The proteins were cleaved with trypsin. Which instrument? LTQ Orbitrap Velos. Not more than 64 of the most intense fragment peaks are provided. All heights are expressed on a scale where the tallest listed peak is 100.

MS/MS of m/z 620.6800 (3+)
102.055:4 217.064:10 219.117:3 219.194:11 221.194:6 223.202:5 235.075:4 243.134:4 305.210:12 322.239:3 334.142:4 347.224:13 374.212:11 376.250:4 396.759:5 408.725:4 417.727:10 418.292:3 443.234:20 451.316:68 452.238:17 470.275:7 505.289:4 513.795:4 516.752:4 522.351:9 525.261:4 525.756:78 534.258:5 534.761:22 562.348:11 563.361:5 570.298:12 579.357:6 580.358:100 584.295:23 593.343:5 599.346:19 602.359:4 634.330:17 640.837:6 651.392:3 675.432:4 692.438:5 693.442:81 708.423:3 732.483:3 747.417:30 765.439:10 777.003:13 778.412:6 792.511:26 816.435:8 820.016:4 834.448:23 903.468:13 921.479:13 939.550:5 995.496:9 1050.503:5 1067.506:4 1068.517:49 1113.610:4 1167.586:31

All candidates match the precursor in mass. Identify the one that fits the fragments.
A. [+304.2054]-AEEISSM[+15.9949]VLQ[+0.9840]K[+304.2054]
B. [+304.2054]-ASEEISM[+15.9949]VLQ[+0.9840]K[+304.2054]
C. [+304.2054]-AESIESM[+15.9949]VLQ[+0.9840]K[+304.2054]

A ([+304.2054]-AEEISSM[+15.9949]VLQ[+0.9840]K[+304.2054]).

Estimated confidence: 99%
Fragment annotation: imm E (102.06), int(SM[+15.9949]-H2O) (217.06), int(SM[+15.9949]) (235.08), int(EI) (243.13), intact tag (305.21), int(SM[+15.9949]V) (334.14), y3++ (347.22), b1 (376.25), y4++ (396.76), y1 (451.32), y5++ (470.28), b2 (505.29), y6++ (513.80), y2-H2O (562.35), y2 (580.36), precursor-CH4SO+++ (599.35), b3 (634.33), y3-H2O (675.43), y3 (693.44), b4 (747.42), y4 (792.51), b5-H2O (816.44), b5 (834.45), b6-H2O (903.47), b6 (921.48), y5 (939.55), b7-H2O (1050.50), b7 (1068.52), y7 (1113.61), b8 (1167.59)